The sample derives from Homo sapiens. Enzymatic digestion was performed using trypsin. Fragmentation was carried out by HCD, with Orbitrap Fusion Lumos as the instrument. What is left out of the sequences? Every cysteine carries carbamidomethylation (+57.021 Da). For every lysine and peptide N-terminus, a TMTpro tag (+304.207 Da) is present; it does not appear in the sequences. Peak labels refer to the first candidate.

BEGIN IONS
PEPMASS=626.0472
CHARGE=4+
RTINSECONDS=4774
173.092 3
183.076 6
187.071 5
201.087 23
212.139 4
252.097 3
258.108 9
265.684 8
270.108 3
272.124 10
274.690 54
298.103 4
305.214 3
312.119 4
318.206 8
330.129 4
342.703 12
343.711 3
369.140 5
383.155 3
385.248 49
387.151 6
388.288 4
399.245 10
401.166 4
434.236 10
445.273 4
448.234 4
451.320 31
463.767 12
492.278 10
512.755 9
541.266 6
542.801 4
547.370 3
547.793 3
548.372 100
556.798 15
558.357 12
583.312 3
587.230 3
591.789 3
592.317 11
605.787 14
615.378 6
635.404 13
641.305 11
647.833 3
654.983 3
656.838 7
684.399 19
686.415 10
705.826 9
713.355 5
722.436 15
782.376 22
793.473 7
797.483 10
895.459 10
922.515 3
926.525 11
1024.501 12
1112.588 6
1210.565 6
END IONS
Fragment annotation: {"451.320": "y1", "548.372": "y2", "274.690": "y2^2", "635.404": "y3", "318.206": "y3^2", "722.436": "y4", "793.473": "y5", "922.515": "y6", "713.355": "b4", "445.273": "b2-98", "558.357": "b3-98", "615.378": "b4-98", "782.376": "b5-98", "895.459": "b6-98", "1024.501": "b7-98", "1210.565": "b9-98", "173.092": "int(EA-28)", "183.076": "int(EA-18)", "187.071": "int(EG)", "201.087": "int(EA)", "258.108": "int(GEA)", "272.124": "int(AEA)", "312.119": "int(EAE-18)", "330.129": "int(EAE)", "387.151": "int(EGEA)", "401.166": "int(EAEA)", "305.214": "intact tag"}
Candidate peptides: {"AS[+79.9663]LGS[+79.9663]LEGEAEAEASSPK": 0.99}
Formula: C87[13C]14H169N21[15N]4O43P2; Monoisotopic mass: 2500.1632 Da; Mass error: -1.4 ppm; Explained intensity: 56%; Bond coverage: 7 of 17; Protein: Neuroblast differentiation-associated protein AHNAK (AHNAK, Q09666); Location: 5748-5765; Order not fixed by the main ion series: A1-G4, S5-A12